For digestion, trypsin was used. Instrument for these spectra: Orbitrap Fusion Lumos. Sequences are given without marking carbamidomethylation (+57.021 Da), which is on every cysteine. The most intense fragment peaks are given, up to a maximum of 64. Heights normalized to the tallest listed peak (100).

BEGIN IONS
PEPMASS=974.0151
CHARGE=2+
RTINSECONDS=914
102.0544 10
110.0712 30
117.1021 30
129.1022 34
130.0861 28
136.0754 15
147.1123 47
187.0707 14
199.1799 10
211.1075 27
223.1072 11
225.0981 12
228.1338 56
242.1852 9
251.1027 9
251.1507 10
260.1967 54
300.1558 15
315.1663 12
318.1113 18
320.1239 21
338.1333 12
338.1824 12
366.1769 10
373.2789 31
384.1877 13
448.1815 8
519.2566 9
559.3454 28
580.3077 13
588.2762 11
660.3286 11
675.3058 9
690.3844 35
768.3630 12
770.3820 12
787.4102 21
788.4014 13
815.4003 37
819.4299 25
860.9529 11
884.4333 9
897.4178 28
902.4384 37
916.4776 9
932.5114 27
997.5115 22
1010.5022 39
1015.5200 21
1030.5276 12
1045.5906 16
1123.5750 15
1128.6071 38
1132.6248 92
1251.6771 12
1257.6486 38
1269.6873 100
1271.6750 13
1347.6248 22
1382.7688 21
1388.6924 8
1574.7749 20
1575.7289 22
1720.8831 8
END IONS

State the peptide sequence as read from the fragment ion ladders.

Converting the precursor at m/z 974.0151 (2+) to neutral mass gives 1946.016 Da.

Reading from the C-terminal end, the y series starts at water plus a proton (19.018):
y1 147.1123: +128.0945 = K
y2 260.1967: +113.0844 = L/I
y3 373.2789: +113.0822 = L/I
y(n) 559.3454: +186.0665 = a mass that would fit W, or A + D, or E + G
y(n) 690.3844: +131.0390 = M
y(n) 819.4299: +129.0455 = E
y(n) 932.5114: +113.0815 = L/I
y(n) 1045.5906: +113.0792 = L/I
y(n) 1132.6248: +87.0342 = S
y(n) 1269.6873: +137.0625 = H
y(n) 1382.7688: +113.0815 = L/I
Step from the last y ion to MH+: 564.25 = a gap that this step does not resolve

b series, reading in from the N-terminus, initial value a proton (1.007):
b2 228.1338: +227.1265 = a mass that would fit A + R, or L/I + N, or Q + V
b3 315.1663: +87.0325 = S
b(n) 815.4003: +500.2340 = a gap that this step does not resolve
b(n) 902.4384: +87.0381 = S
b(n) 1015.5200: +113.0816 = L/I
b(n) 1128.6071: +113.0871 = L/I
b(n) 1257.6486: +129.0415 = E
b(n) 1388.6924: +131.0438 = M

Given the precursor mass, the b ion at 315.1663 and the y ion at 1382.7688 break bonds that are 250.10 apart: a mass that would fit S + Y

From these steps alone: [gap 227.1265]S[gap 250.10]LHSLLEM[gap 186.0665]LLK. L is written for L/I.

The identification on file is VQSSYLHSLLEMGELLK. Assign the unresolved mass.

227.1265 Da is VQ, whose residues add up to 227.127.
250.10 Da is SY, whose residues add up to 250.095.
186.0665 Da is GE, whose residues add up to 186.064.
Calculated mass 1946.018 Da; observed 1946.016 Da.

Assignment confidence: firm, 99%
Peaks accounted for:
* 102.0544 = imm. E
* 110.0712 = imm. H
* 129.1022 = y1-H2O
* 130.0861 = y1-NH3
* 136.0754 = imm. Y
* 147.1123 = y1
* 187.0707 = internal-GE
* 211.1075 = b2-NH3
* 223.1072 = internal-SY-CO
* 225.0981 = internal-HS
* 228.1338 = b2
* 242.1852 = y2-H2O
* 251.1027 = internal-SY
* 251.1507 = internal-LH
* 260.1967 = y2
* 300.1558 = internal-GEL
* 315.1663 = b3
* 318.1113 = internal-EMG
* 320.1239 = internal-SSY-H2O
* 338.1333 = internal-SSY
* 338.1824 = internal-LHS
* 373.2789 = y3
* 384.1877 = b4-H2O
* 559.3454 = y5
* 660.3286 = b6-H2O
* 690.3844 = y6
* 787.4102 = a7
* 815.4003 = b7
* 819.4299 = y7
* 884.4333 = b8-H2O
* 902.4384 = b8
* 932.5114 = y8
* 997.5115 = b9-H2O
* 1015.5200 = b9
* 1045.5906 = y9
* 1128.6071 = b10
* 1132.6248 = y10
* 1251.6771 = y11-H2O
* 1257.6486 = b11
* 1269.6873 = y11
* 1382.7688 = y12
* 1388.6924 = b12